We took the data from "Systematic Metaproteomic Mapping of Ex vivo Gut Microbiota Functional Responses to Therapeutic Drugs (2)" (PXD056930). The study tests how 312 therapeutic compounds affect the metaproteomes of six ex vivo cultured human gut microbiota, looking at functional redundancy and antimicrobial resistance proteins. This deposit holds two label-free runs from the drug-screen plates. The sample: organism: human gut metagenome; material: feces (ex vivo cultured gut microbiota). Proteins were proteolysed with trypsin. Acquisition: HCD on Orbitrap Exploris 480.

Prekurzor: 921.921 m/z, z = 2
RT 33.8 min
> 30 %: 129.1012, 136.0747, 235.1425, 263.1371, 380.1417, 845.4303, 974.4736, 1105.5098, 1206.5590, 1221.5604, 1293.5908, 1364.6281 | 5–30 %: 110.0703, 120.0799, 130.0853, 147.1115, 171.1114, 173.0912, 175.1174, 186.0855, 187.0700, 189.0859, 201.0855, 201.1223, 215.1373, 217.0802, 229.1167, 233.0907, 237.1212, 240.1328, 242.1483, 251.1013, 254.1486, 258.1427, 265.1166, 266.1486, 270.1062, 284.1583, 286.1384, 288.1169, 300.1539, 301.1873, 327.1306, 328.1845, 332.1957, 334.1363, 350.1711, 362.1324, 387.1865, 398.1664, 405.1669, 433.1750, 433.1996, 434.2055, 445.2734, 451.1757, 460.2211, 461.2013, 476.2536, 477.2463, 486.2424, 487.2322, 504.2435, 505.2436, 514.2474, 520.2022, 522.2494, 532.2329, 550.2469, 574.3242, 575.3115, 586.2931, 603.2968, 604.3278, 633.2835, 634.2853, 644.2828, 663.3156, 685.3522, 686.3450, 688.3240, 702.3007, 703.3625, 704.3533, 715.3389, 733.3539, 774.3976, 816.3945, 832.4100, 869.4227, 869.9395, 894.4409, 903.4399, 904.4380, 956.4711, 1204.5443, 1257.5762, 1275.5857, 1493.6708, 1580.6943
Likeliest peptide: VYSEASTMEAAEEIGQK
P(correct): 99%
PTMs: none; Formula: C77H123N19O31S; Calculated mass: 1841.8353 Da; Share of listed intensity explained: 57%; Bond coverage: 12 of 16; Observed mass: 1841.827 Da; Order not fixed by the main ion series: V1-Y2, I14-Q16
Fragment assignments: 147.1115 = y1 +K, 445.2734 = y4 +IGQ, 703.3625 = y6 +EE, 774.3976 = y7 +A, 845.4303 = y8 +A, 974.4736 = y9 +E, 1105.5098 = y10 +M, 1206.5590 = y11 +T, 1293.5908 = y12 +S, 1364.6281 = y13 +A, 1493.6708 = y14 +E, 1580.6943 = y15 +S, 263.1371 = b2 +VY, 350.1711 = b3 +S, 550.2469 = b5 +EA, 129.1012 = y1-H2O, 130.0853 = y1-NH3, 258.1427 = y2-NH3, 685.3522 = y6-H2O, 956.4711 = y9-H2O, 1275.5857 = y12-H2O, 461.2013 = b4-H2O, 532.2329 = b5-H2O, 235.1425 = a2, 522.2494 = a5, 171.1114 = internal-IG, 173.0912 = internal-EA-CO, 186.0855 = internal-GQ, 189.0859 = internal-ST, 201.0855 = internal-EA, 217.0802 = internal-SE, 233.0907 = internal-YS-H2O, 251.1013 = internal-YS, 270.1062 = internal-SEA-H2O, 288.1169 = internal-SEA, 300.1539 = internal-EIG, 362.1324 = internal-YSE-H2O, 380.1417 = internal-YSE, 433.1750 = internal-TMEA, 136.0747 = imm Y